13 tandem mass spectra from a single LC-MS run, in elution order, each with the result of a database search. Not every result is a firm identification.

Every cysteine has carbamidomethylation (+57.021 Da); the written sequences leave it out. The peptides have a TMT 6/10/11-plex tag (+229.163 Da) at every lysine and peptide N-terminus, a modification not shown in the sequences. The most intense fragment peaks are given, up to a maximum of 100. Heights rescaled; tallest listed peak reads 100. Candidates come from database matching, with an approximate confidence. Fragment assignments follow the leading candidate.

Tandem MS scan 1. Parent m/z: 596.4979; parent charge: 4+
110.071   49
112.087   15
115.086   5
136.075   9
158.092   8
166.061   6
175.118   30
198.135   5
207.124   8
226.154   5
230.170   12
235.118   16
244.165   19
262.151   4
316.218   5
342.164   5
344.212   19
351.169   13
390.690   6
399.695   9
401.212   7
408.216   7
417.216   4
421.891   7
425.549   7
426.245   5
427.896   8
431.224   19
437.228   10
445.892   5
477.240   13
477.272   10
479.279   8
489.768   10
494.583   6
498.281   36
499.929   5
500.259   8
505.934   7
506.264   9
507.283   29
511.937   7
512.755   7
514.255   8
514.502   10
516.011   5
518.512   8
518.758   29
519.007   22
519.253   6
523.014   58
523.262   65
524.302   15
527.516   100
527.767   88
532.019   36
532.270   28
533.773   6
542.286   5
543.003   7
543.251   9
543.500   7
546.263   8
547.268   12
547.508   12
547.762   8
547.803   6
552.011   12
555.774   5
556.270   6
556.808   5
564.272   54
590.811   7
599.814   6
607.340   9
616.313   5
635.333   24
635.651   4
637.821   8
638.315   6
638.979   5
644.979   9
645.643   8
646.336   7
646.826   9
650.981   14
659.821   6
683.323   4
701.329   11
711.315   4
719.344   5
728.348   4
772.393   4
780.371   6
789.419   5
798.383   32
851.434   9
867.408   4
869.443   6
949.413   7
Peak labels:
- 175.118: y1+
- 262.151: y2+
- 477.240: y4+
- 564.272: y5+
- 701.329: y6+
- 351.169: y6++
- 798.383: y7+
- 399.695: y7++
- 344.212: b1+
- 635.333: b3+
- 772.393: b4+
- 158.092: y1-NH3+
- 546.263: y5-H2O+
- 683.323: y6-H2O+
- 342.164: y6-H2O++
- 780.371: y7-H2O+
- 390.690: y7-H2O++
- 867.408: y8-H3PO4+
- 316.218: a1+
- 479.279: a2+
- 607.340: a3+
- 110.071: imm(H)
- 112.087: imm(R-NH3)
- 136.075: imm(Y)
- 230.170: intact tag
Possible sequences:
1. NYQHS[+79.9663]RS[+79.9663]RS[+79.9663]PHSSQSR: good, 95%
PTMs: phosphorylation on S5, phosphorylation on S7 and phosphorylation on S9; Elemental formula: C84[13C]4H143N33[15N]O38P3; Mass error: +0.2 ppm; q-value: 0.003; Stretches of unproven order: Y2-Q3, S5-S9, S13-Q14

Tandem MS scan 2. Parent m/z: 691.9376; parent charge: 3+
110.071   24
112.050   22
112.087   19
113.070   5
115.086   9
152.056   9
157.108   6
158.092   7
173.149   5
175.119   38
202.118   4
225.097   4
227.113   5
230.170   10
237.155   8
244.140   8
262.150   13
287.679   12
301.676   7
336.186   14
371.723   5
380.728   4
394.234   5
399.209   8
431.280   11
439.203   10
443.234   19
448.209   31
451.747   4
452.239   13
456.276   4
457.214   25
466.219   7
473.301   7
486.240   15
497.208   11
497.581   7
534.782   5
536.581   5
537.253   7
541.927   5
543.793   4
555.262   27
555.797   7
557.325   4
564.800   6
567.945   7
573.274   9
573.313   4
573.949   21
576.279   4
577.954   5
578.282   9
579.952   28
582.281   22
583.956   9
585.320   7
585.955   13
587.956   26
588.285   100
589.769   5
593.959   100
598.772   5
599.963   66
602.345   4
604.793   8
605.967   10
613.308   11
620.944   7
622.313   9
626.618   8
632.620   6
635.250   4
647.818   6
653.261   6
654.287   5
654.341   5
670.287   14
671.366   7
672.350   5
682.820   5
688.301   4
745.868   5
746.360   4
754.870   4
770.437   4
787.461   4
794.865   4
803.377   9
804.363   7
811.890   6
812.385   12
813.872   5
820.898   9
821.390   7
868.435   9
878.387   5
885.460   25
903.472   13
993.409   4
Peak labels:
- 175.119: y1+
- 262.150: y2+
- 399.209: y3+
- 486.240: y4+
- 473.301: b2+
- 237.155: b2++
- 602.345: b3+
- 301.676: b3++
- 157.108: y1-H2O+
- 158.092: y1-NH3+
- 244.140: y2-H2O+
- 555.262: y5-H3PO4+
- 670.287: y6-H3PO4+
- 456.276: b2-NH3+
- 585.320: b3-NH3+
- 671.366: b4-H3PO4+
- 336.186: b4-H3PO4++
- 770.437: b5-H3PO4+
- 885.460: b6-H3PO4+
- 443.234: b6-H3PO4++
- 110.071: imm(H)
- 112.087: imm(R-NH3)
- 230.170: intact tag
Possible sequences:
1. SRES[+79.9663]VDS[+79.9663]RDS[+79.9663]SHSR: good, 95%
PTMs: phosphorylation on S4, phosphorylation on S7 and phosphorylation on S10; Elemental formula: C68[13C]4H124N26[15N]O38P3; Mass error: -0.4 ppm; Stretches of unproven order: S1-R2, S4-S10

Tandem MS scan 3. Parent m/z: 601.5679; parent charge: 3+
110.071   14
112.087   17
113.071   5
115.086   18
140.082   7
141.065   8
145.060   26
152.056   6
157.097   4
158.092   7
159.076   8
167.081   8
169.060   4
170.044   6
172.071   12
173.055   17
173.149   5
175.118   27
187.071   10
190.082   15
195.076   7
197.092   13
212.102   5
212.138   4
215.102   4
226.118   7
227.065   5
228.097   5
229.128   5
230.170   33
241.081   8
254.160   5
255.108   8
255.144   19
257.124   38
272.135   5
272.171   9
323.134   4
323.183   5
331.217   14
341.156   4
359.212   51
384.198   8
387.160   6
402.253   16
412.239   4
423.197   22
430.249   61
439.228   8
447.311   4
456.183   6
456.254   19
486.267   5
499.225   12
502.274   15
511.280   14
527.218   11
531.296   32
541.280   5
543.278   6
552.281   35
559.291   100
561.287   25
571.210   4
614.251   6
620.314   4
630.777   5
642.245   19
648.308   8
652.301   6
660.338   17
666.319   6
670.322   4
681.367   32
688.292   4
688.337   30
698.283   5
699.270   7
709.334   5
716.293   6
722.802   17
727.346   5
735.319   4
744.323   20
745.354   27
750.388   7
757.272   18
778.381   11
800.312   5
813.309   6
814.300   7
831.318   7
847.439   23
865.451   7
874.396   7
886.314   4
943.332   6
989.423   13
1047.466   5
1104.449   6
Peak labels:
- 190.082: y2+
- 359.212: b1+
- 430.249: b2+
- 559.291: b3+
- 688.337: b4+
- 745.354: b5+
- 874.396: b6+
- 989.423: b7+
- 1104.449: b8+
- 630.777: b9++
- 688.292: b10++
- 172.071: y2-H2O+
- 173.055: y2-NH3+
- 716.293: y7-H3PO4+
- 831.318: y8-H3PO4+
- 412.239: b2-H2O+
- 541.280: b3-H2O+
- 670.322: b4-H2O+
- 727.346: b5-H2O+
- 722.802: b11-H3PO4++
- 331.217: a1+
- 402.253: a2+
- 531.296: a3+
- 660.338: a4+
- 387.160: DDR internal
- 112.087: imm(R-NH3)
- 230.170: intact tag
Possible sequences:
1. EAEEGEDDRDS[+79.9663]ANG: firm, 99%
PTMs: phosphorylation on S11; Elemental formula: C63[13C]4H105N19[15N]O36P; Mass error: -1.3 ppm; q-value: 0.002; Specificity: one end was not made by the enzyme; Stretches of unproven order: S11-A12, N13-G14

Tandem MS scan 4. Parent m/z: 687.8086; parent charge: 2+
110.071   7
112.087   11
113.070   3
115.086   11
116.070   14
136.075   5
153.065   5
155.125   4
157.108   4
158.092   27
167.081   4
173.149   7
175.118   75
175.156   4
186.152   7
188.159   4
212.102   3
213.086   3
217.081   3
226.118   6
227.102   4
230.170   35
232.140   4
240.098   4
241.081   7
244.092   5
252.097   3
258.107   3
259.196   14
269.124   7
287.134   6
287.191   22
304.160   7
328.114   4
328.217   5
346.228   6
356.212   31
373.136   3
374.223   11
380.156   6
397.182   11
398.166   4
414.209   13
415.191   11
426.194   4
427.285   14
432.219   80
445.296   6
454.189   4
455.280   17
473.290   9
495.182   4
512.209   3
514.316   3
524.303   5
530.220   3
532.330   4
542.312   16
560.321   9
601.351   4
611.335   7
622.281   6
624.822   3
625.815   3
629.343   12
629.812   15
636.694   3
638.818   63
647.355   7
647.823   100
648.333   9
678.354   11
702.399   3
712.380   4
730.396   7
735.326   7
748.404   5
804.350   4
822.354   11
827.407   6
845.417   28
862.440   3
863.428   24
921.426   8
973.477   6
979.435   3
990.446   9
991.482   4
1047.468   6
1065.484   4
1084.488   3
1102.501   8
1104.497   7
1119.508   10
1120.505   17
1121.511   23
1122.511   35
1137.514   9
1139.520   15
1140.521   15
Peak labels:
- 175.118: y1+
- 304.160: y2+
- 432.219: y3+
- 735.326: y6+
- 822.354: y7+
- 921.426: y8+
- 287.191: b1+
- 454.189: b2+
- 157.108: y1-H2O+
- 158.092: y1-NH3+
- 287.134: y2-NH3+
- 414.209: y3-H2O+
- 415.191: y3-NH3+
- 530.220: y4-NH3+
- 804.350: y7-H2O+
- 990.446: y9-H3PO4+
- 356.212: b2-H3PO4+
- 455.280: b3-H3PO4+
- 542.312: b4-H3PO4+
- 622.281: b4-H2O+
- 629.343: b5-H3PO4+
- 730.396: b6-H3PO4+
- 845.417: b7-H3PO4+
- 973.477: b8-H3PO4+
- 259.196: a1+
- 426.194: a2+
- 638.818: prec-H3PO4++
- 217.081: TD internal
- 240.098: QE-H2O internal
- 244.092: DQ internal
- 258.107: QE internal
- 373.136: DQE internal
- 112.087: imm(R-NH3)
- 230.170: intact tag
Possible sequences:
1. GS[+79.9663]VSSTDQER: firm, 98%
PTMs: phosphorylation on S2; Elemental formula: C48[13C]4H89N15[15N]O25P; Mass error: -0.0 ppm; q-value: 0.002; Specificity: one end was not made by the enzyme; Stretches of unproven order: S5-D7

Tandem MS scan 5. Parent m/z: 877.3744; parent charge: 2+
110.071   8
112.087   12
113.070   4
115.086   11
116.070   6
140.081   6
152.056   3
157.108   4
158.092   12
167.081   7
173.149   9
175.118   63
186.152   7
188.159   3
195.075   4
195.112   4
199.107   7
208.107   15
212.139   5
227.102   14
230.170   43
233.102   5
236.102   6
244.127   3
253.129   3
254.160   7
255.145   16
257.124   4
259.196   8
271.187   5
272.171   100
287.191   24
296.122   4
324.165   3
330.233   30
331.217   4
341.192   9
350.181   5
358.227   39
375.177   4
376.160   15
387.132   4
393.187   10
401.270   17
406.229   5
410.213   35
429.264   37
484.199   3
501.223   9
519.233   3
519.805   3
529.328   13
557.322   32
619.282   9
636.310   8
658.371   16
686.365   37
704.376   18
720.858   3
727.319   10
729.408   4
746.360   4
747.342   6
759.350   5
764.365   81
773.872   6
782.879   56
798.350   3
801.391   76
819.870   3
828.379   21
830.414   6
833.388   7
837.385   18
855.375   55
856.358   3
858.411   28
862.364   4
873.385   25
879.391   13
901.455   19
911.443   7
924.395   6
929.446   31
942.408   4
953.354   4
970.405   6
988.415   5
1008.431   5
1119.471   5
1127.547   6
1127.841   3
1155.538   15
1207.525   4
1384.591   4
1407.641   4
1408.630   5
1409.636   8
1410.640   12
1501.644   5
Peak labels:
- 175.118: y1+
- 272.171: y2+
- 953.354: y8+
- 287.191: b1+
- 358.227: b2+
- 429.264: b3+
- 557.322: b4+
- 686.365: b5+
- 801.391: b6+
- 858.411: b7+
- 929.446: b8+
- 1155.538: b10+
- 157.108: y1-H2O+
- 158.092: y1-NH3+
- 254.160: y2-H2O+
- 255.145: y2-NH3+
- 341.192: y3-H3PO4+
- 501.223: y4-H3PO4+
- 727.319: y6-H3PO4+
- 798.350: y7-H3PO4+
- 855.375: y8-H3PO4+
- 970.405: y9-H3PO4+
- 911.443: b8-H2O+
- 1384.591: b12-H3PO4+
- 259.196: a1+
- 330.233: a2+
- 401.270: a3+
- 529.328: a4+
- 658.371: a5+
- 830.414: a7+
- 901.455: a8+
- 1127.547: a10+
- 828.379: prec-H3PO4++
- 199.107: PE-CO internal
- 227.102: PE internal
- 387.132: PEC internal
- 112.087: imm(R-NH3)
- 230.170: intact tag
Possible sequences:
1. GAAQEN[+0.9840]GAPECS[+79.9663]PR: good, 90%
PTMs: deamidation on N6 and phosphorylation on S12; Elemental formula: C64[13C]4H110N20[15N]O29PS; Mass error: +0.1 ppm; Stretches of unproven order: P9-E10, C11-S12

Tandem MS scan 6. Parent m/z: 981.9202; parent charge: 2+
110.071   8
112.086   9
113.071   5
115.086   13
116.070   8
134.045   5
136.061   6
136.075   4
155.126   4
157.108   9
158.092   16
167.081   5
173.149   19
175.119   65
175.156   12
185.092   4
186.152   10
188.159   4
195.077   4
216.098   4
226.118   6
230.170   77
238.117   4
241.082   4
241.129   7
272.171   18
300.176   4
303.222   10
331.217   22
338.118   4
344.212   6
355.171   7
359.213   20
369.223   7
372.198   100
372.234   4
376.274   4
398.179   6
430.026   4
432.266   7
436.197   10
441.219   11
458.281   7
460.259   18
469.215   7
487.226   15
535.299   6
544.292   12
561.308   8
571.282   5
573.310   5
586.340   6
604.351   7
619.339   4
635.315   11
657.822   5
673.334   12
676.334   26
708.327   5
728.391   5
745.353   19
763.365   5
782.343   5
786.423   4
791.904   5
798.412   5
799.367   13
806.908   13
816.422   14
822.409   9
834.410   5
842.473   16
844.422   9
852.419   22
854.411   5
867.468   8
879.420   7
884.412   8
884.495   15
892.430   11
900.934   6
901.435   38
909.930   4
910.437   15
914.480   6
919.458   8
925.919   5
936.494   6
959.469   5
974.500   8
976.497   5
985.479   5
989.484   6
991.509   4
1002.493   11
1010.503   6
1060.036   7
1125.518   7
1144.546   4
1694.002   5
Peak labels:
- 175.119: y1+
- 436.197: y4+
- 331.217: b1+
- 460.259: b2+
- 561.308: b3+
- 676.334: b4+
- 763.365: b5+
- 919.458: b7+
- 157.108: y1-H2O+
- 158.092: y1-NH3+
- 372.198: y4-CH4SO+
- 487.226: y5-CH4SO+
- 799.367: y8-CH4SO+
- 745.353: b5-H2O+
- 844.422: b6-H2O+
- 1002.493: b8-H3PO4+
- 303.222: a1+
- 432.266: a2+
- 112.086: imm(R-NH3)
- 230.170: intact tag
Possible sequences:
1. TETDSVGT[+79.9663]PQSN[+0.9840]GGM[+15.9949]R: fair, 75%
2. TETDSVGT[+79.9663]PQSNGGM[+15.9949]R at M+1: speculative, 5%
Deamidation and a 13C precursor both add about 1 Da.

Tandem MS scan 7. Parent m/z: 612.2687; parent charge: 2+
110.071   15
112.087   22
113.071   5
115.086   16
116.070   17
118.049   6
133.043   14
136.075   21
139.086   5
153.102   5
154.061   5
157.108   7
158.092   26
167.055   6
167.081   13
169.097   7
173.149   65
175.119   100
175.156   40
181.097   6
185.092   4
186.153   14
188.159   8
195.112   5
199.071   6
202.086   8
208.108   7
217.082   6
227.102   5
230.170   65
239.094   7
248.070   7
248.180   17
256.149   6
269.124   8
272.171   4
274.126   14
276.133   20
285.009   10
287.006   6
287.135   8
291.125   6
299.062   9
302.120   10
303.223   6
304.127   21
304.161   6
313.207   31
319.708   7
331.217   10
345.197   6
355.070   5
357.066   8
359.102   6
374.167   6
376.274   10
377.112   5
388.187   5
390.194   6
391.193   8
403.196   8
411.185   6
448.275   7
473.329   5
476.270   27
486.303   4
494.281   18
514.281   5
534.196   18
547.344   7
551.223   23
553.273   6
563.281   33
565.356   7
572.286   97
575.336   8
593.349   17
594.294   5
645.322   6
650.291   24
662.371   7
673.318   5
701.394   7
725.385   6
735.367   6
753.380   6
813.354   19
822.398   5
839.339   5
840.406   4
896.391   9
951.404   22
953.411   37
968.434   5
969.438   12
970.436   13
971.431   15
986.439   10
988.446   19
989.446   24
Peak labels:
- 175.119: y1+
- 304.161: y2+
- 391.193: y3+
- 551.223: y4+
- 650.291: y5+
- 813.354: y6+
- 411.185: b1+
- 673.318: b3+
- 157.108: y1-H2O+
- 158.092: y1-NH3+
- 287.135: y2-NH3+
- 374.167: y3-NH3+
- 534.196: y4-NH3+
- 476.270: b2-H3PO4+
- 575.336: b3-H3PO4+
- 735.367: b4-H3PO4+
- 822.398: b5-H3PO4+
- 645.322: a3+
- 563.281: prec-H3PO4++
- 359.102: CSE-H2O internal
- 377.112: CSE internal
- 112.087: imm(R-NH3)
- 133.043: imm(C(cam))
- 136.075: imm(Y)
- 230.170: intact tag
Possible sequences:
1. T[+79.9663]YVCSER: firm, 99%
PTMs: phosphorylation on T1; Elemental formula: C45[13C]4H80N12[15N]O19PS; Mass error: -2.3 ppm; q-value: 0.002; Specificity: one end was not made by the enzyme; Stretches of unproven order: none

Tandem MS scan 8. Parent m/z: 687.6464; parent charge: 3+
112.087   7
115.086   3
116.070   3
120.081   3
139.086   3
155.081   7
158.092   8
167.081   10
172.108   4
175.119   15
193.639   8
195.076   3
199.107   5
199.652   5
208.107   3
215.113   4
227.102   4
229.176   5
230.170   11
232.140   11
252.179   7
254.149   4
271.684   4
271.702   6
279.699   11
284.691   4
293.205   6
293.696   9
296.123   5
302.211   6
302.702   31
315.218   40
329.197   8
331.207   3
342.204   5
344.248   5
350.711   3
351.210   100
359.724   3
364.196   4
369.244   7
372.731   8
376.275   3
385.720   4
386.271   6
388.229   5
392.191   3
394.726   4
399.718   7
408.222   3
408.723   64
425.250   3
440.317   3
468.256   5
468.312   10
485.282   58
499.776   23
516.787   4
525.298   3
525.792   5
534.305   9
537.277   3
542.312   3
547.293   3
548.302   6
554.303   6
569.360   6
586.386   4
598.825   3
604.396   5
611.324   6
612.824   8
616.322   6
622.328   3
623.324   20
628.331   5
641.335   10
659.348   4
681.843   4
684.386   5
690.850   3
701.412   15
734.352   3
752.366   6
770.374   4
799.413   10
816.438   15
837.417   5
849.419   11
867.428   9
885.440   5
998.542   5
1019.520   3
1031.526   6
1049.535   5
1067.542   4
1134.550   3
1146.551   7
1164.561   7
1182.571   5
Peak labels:
- 175.119: y1+
- 232.140: y2+
- 331.207: y3+
- 388.229: y4+
- 485.282: y5+
- 659.348: y7+
- 885.440: y9+
- 386.271: b1+
- 193.639: b1++
- 158.092: y1-NH3+
- 215.113: y2-NH3+
- 468.256: y5-NH3+
- 554.303: y6-H2O+
- 641.335: y7-H2O+
- 770.374: y8-H2O+
- 867.428: y9-H2O+
- 1067.542: y11-H3PO4+
- 1182.571: y12-H3PO4+
- 468.312: b2-NH3+
- 284.691: b3-H3PO4++
- 342.204: b4-H3PO4++
- 399.718: b5-H3PO4++
- 254.149: PGV internal
- 112.087: imm(R-NH3)
- 230.170: intact tag
Possible sequences:
1. RVT[+79.9663]N[+0.9840]DIS[+79.9663]PESSPGVGR: good, 90%
PTMs: phosphorylation on T3, deamidation on N4 and phosphorylation on S7; Elemental formula: C76[13C]4H136N23[15N]O35P2; Mass error: -0.3 ppm; Stretches of unproven order: V2-S7, P8-E9

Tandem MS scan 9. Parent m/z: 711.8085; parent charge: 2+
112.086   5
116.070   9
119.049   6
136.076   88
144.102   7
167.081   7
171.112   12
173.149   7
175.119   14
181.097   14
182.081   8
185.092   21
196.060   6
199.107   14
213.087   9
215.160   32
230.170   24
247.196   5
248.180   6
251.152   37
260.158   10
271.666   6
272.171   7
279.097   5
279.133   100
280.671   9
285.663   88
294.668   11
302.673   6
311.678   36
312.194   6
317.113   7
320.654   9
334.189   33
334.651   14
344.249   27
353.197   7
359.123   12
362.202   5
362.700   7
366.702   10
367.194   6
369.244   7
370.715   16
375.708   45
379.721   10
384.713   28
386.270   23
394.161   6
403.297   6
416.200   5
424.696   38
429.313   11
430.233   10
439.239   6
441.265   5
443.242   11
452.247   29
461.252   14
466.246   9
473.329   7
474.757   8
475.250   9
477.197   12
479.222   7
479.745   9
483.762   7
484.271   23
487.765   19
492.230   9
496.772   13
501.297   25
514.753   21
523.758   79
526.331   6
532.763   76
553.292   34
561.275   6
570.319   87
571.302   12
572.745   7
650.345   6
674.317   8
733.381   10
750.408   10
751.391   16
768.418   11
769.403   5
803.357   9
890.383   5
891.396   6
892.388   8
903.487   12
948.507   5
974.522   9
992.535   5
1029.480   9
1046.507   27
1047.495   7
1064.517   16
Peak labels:
- 182.081: y1+
- 279.133: y2+
- 394.161: y3+
- 386.270: b1+
- 501.297: b2+
- 572.745: b7++
- 484.271: b2-NH3+
- 570.319: b3-H3PO4+
- 334.189: b4-H3PO4++
- 768.418: b5-H3PO4+
- 384.713: b5-H3PO4++
- 424.696: b5-H2O++
- 466.246: b6-H3PO4++
- 1046.507: b7-H3PO4+
- 523.758: b7-H3PO4++
- 477.197: PTYD internal
- 112.086: imm(R-NH3)
- 136.076: imm(Y)
- 230.170: intact tag
Possible sequences:
1. RDS[+79.9663]PTYDPY: firm, 98%
PTMs: phosphorylation on S3; Elemental formula: C57[13C]4H89N13[15N]O23P; Mass error: -3.0 ppm; Specificity: one end was not made by the enzyme; Stretches of unproven order: S3-Y6

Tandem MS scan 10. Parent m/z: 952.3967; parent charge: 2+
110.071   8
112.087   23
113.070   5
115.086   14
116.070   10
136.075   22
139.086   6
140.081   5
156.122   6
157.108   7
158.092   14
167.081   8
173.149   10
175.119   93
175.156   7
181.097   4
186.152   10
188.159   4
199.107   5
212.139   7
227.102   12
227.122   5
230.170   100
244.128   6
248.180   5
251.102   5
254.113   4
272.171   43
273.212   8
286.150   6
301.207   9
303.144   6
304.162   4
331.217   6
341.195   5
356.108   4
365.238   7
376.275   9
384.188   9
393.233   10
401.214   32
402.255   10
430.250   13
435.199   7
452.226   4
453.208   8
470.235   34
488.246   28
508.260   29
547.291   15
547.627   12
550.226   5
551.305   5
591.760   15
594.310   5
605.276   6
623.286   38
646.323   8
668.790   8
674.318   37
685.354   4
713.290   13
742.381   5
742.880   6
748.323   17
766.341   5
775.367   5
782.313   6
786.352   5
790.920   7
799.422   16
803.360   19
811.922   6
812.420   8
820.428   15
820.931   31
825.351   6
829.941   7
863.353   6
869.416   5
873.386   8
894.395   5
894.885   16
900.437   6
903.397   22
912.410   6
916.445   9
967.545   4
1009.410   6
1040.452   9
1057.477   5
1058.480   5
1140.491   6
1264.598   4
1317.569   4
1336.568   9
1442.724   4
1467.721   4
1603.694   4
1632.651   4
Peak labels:
- 175.119: y1+
- 304.162: y2+
- 401.214: y3+
- 393.233: b1+
- 508.260: b2+
- 623.286: b3+
- 786.352: b4+
- 1057.477: b6+
- 157.108: y1-H2O+
- 158.092: y1-NH3+
- 286.150: y2-H2O+
- 384.188: y3-NH3+
- 470.235: y4-H3PO4+
- 748.323: y6-H3PO4+
- 863.353: y7-H3PO4+
- 591.760: y9-H3PO4++
- 605.276: b3-H2O+
- 1040.452: b6-NH3+
- 365.238: a1+
- 435.199: DYR internal
- 550.226: DDYR internal
- 112.087: imm(R-NH3)
- 136.075: imm(Y)
- 230.170: intact tag
- 1058.480: b6+ M+1
Possible sequences:
1. YDDYRDYDS[+79.9663]PER at M+1: good, 95%
PTMs: phosphorylation on S9; Elemental formula: C76[13C]4H113N19[15N]O32P; Stretches of unproven order: R5-D6, Y7-S9

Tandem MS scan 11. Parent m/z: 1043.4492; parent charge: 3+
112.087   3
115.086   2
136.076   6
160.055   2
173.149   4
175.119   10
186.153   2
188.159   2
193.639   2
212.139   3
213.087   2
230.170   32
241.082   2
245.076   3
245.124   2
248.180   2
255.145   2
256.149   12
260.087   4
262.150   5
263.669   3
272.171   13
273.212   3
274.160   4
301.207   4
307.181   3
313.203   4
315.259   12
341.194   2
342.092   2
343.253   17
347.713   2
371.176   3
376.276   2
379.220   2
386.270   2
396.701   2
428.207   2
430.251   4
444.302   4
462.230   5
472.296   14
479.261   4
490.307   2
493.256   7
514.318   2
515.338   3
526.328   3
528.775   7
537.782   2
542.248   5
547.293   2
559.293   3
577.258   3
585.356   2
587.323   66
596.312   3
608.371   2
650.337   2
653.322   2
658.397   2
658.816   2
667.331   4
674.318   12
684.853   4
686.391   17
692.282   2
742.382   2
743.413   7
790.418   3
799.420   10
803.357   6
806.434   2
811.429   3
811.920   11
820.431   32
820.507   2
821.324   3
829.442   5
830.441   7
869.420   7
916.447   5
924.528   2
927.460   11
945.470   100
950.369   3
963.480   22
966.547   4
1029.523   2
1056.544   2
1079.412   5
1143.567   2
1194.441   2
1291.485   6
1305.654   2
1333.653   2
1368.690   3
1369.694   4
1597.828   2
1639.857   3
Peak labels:
- 175.119: y1+
- 262.150: y2+
- 462.230: y4+
- 577.258: y5+
- 692.282: y6+
- 821.324: y7+
- 950.369: y8+
- 1079.412: y9+
- 1194.441: y10+
- 1291.485: y11+
- 245.124: y2-NH3+
- 112.087: imm(R-NH3)
- 136.076: imm(Y)
- 230.170: intact tag
Possible sequences:
1. FTRRASVCAEAY[+79.9663]NPDEEEDDAESR at M+2: tentative, 55%
2. FTRRAS[+79.9663]VCAEAYNPDEEEDDAESR at M+2: speculative, 25%
3. FT[+79.9663]RRASVCAEAYNPDEEEDDAESR at M+2: speculative, 5%
The peaks do not settle the modification site.

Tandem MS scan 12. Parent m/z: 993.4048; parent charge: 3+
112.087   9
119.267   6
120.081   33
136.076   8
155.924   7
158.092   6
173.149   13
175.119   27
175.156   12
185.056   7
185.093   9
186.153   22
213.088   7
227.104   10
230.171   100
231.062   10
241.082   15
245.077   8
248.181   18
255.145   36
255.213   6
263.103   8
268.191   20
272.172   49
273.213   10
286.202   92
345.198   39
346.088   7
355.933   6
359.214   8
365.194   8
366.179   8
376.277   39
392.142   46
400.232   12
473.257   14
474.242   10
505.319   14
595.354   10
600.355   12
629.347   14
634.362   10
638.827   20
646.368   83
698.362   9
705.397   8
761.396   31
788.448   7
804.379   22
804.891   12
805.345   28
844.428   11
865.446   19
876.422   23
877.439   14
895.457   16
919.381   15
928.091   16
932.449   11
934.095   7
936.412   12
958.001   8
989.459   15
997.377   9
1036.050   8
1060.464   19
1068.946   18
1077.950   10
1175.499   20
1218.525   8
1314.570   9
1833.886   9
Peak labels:
- 175.119: y1+
- 272.172: y2+
- 400.232: y3+
- 646.368: y5+
- 761.396: y6+
- 876.422: y7+
- 345.198: b1+
- 474.242: b2+
- 158.092: y1-NH3+
- 255.145: y2-NH3+
- 629.347: y5-NH3+
- 1060.464: y9-H2O+
- 1175.499: y10-H2O+
- 346.088: DDD internal
- 112.087: imm(R-NH3)
- 120.081: imm(F)
- 230.171: intact tag
Possible sequences:
1. N[+0.9840]ES[+79.9663]EDNKFS[+79.9663]DDSDDDFVQPR: tentative, 55%
2. NES[+79.9663]EDNKFSDDS[+79.9663]DDDFVQPR at M+1: speculative, 25%
3. NESEDNKFS[+79.9663]DDS[+79.9663]DDDFVQPR at M+1: speculative, 5%

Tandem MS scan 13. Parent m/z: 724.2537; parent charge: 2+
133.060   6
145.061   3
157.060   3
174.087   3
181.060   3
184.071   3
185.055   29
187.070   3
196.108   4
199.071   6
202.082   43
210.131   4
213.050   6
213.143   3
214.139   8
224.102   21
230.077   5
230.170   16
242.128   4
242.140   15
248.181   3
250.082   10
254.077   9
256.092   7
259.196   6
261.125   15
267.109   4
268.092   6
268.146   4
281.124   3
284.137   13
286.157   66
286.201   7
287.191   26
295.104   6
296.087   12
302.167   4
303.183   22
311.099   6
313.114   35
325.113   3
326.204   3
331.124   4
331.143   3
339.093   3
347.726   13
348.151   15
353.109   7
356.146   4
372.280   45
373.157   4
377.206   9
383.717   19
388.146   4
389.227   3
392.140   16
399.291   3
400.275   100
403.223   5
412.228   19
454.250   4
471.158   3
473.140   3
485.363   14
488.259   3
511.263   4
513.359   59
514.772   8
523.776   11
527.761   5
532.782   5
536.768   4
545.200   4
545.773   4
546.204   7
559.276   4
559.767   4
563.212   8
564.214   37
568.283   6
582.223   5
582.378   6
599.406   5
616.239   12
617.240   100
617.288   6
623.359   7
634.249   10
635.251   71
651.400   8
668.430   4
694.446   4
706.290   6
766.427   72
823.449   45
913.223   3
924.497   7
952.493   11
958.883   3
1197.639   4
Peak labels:
- 133.060: y1+
- 287.191: b1+
- 400.275: b2+
- 513.359: b3+
- 202.082: y2-H3PO4+
- 331.124: y3-H3PO4+
- 388.146: y4-H3PO4+
- 582.378: b4-H3PO4+
- 259.196: a1+
- 372.280: a2+
- 485.363: a3+
- 230.170: intact tag
Possible sequences:
1. GIIS[+79.9663]S[+79.9663]DGES[+79.9663]N: good, 95%
PTMs: phosphorylation on S4, phosphorylation on S5 and phosphorylation on S9; Elemental formula: C46[13C]4H86N12[15N]O30P3; Mass error: +0.5 ppm; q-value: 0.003; Stretches of unproven order: S4-S9

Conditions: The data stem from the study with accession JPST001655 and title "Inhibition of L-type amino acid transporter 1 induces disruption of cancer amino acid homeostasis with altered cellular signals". Source organism: Homo sapiens. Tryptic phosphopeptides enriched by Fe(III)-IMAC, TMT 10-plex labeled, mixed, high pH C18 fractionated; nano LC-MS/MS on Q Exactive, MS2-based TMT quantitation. Conditions of this sample: material: biliary tract cancer cells; strain: KKU-100; time: 15 min; extract: Fe(III)-IMAC phosphopeptide enrichment. Digested with trypsin. Mass spectrometer used: Q Exactive.